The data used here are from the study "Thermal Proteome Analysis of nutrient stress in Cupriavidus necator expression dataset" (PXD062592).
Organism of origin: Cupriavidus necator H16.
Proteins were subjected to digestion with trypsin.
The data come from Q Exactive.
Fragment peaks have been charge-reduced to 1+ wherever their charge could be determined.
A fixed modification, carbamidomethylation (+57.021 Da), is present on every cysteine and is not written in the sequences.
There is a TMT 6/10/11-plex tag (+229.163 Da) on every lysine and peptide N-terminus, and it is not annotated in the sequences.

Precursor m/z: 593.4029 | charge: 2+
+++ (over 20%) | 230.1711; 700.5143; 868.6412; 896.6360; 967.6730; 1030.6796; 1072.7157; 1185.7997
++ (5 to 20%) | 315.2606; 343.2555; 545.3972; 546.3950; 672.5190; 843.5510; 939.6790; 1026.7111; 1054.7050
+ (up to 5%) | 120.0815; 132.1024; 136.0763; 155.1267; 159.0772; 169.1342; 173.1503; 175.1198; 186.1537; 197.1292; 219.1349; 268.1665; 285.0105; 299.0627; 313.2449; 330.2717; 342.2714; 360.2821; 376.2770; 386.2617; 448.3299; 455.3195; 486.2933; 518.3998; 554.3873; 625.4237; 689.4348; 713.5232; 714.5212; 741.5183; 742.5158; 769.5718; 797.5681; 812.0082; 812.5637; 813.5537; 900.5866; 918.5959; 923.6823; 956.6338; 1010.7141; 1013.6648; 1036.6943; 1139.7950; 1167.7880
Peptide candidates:
1. IKPVASL (almost certain)
Theoretical neutral mass: 1184.7898 Da; Share of listed intensity explained: 69%; Bond coverage: 6 of 6; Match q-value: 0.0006; Species: Cupriavidus necator; Precursor neutral mass: 1184.791 Da; Specificity: one end was not made by the enzyme
Fragment assignments:
m/z 132.1024: y1
m/z 219.1349: y2
m/z 230.1711: cleaved tag
m/z 268.1665: internal-PVA
m/z 315.2606: a1
m/z 343.2555: b1
m/z 486.2933: y5
m/z 554.3873: internal-KPV
m/z 625.4237: internal-KPVA
m/z 672.5190: a2
m/z 700.5143: b2
m/z 769.5718: a3
m/z 797.5681: b3
m/z 843.5510: y6
m/z 868.6412: a4
m/z 896.6360: b4
m/z 939.6790: a5
m/z 967.6730: b5
m/z 1026.7111: a6
m/z 1036.6943: b6-18
m/z 1054.7050: b6
m/z 1185.7997: p